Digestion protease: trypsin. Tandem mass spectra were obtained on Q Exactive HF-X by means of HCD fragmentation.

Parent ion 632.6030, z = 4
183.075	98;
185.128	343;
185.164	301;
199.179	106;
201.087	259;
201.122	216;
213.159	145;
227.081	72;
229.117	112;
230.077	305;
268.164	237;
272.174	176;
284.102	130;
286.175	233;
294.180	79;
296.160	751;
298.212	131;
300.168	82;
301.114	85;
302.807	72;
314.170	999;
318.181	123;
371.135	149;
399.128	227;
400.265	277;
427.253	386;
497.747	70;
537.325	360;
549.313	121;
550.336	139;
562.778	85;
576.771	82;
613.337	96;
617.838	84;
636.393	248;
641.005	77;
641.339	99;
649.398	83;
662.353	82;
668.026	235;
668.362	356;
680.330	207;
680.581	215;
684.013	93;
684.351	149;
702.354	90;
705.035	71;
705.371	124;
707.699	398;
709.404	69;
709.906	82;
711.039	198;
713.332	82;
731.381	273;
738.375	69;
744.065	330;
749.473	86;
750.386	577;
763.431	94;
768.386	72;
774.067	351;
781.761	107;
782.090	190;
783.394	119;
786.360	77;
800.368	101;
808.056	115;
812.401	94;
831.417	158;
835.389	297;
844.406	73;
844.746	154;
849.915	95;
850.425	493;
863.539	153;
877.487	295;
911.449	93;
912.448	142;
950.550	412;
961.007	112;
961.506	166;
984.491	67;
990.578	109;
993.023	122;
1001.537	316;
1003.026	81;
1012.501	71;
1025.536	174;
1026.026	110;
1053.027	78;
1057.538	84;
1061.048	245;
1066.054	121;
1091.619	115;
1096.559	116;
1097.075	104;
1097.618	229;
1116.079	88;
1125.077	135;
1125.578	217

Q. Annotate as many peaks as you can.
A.
ion	m/z
y2	294.180
y4	550.336
y5	649.398
y7	877.487
y8	990.578
y9	1091.619
y17^2	1001.537
y17^3	668.026
y18^2	1066.054
y18^3	711.039
y19^3	744.065
y20^3	781.761
b2	185.128
b3	298.212
y17-NH3^2	993.023
y18-NH3^2	1057.538
y17^3 M+1	668.362
y20^3 M+1	782.090

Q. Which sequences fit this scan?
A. ALIVEPSRELAEQTLNNVKQFK 99%

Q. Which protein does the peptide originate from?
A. ATP-dependent RNA helicase DDX1 (Ddx1, Q91VR5), residues 289 to 310.

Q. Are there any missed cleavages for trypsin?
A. Yes: after R8 and K19 (2 in all).

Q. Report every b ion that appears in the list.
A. b2 and b3.

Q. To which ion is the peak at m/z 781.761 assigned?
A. Assignment for m/z 781.761: y20^3, i.e. the last 20 residues (IVEPSRELAEQTLNNVKQFK), charge 3+.